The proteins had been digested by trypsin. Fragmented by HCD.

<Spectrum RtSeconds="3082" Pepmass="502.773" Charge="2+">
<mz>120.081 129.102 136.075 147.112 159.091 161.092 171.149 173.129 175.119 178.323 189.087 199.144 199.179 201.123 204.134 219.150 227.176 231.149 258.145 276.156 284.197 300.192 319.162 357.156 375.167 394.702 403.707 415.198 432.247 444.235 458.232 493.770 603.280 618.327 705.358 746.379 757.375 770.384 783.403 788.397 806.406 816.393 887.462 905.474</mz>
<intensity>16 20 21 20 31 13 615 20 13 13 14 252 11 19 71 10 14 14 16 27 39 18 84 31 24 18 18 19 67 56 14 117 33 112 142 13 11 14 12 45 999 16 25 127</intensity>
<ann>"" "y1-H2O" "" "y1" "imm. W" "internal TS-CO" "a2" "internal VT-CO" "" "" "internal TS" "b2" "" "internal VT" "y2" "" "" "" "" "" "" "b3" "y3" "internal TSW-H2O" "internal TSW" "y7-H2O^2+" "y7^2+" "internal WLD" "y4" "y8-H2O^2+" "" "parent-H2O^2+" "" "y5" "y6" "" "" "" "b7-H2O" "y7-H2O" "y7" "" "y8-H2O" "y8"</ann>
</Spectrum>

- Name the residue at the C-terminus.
  K, lysine.

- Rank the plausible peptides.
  {"VVTSWLDGK": "almost certain, 99%"}